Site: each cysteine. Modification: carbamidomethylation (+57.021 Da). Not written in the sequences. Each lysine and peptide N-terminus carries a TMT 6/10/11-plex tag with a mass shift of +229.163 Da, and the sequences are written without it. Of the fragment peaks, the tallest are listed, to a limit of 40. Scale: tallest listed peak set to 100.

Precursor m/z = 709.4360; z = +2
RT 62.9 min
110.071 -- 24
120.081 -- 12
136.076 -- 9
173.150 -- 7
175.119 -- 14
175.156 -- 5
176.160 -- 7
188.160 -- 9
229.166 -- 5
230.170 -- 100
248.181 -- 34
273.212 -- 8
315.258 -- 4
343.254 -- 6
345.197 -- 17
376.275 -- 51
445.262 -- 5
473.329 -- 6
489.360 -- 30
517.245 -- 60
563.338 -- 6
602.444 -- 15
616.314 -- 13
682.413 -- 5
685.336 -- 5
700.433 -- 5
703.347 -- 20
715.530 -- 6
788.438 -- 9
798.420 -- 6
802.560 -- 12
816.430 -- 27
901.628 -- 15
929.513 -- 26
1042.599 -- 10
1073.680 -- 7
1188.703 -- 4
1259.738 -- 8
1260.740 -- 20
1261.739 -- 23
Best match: DGDVSLILK (very high, 99%)
PTMs: only the fixed ones; Formula: C58[13C]8H114N12[15N]2O19; Mass error: -1.4 ppm; Intensity explained: 66%; Bond coverage: 7 of 8; Neutral mass: 1416.857 Da
Explained peaks: 230.170 -> tag ion | 345.197 -> b1 | 376.275 -> y1 | 489.360 -> y2 | 517.245 -> b3 | 602.444 -> y3 | 616.314 -> b4 | 685.336 -> b5-H2O | 700.433 -> parent-H2O^2+ | 703.347 -> b5 | 715.530 -> y4 | 788.438 -> a6 | 798.420 -> b6-H2O | 802.560 -> y5 | 816.430 -> b6 | 901.628 -> y6 | 929.513 -> b7 | 1042.599 -> b8 | 1073.680 -> y8

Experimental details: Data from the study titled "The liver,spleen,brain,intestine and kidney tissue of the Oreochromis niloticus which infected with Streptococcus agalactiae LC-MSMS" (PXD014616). Sample from Oreochromis niloticus niloticus. The sample: fraction: 10. Digestion enzyme: trypsin. Acquisition: HCD on Q Exactive.